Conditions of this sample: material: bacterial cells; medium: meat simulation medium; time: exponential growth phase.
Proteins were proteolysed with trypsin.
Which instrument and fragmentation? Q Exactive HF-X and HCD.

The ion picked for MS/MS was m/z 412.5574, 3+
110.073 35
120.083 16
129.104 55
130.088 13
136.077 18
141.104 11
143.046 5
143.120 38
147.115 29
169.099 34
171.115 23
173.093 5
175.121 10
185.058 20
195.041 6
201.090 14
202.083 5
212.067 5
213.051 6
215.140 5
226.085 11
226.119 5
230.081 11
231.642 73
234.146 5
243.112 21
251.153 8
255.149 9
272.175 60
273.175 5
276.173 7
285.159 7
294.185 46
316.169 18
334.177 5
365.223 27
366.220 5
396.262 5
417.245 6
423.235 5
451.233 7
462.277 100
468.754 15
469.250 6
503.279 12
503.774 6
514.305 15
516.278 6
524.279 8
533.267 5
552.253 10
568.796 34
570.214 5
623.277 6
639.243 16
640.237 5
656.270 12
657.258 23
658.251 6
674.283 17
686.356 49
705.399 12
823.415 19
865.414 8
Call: VAEIHGDIEPR 99%
PTMs: none
Theoretical neutral mass: 1234.6306 Da
Mass error: +16.0 ppm
Explained intensity: 29%
Bond coverage: 8 of 10
Protein match: DEAD-box ATP-dependent RNA helicase CshB (cshB, A0AB35FYJ9)
Location: 274-284
Taxon: Leuconostoc gelidum
Order not shown by the fragments: G6-D7, I8-E9
Fragment annotation:
272.175 → y2
686.356 → y6
143.120 → a2
110.073 → immonium H
568.796 → y10++
171.115 → b2
823.415 → y7
514.305 → y4
468.754 → y8++
175.121 → y1
255.149 → y2-NH3
451.233 → int. AEIH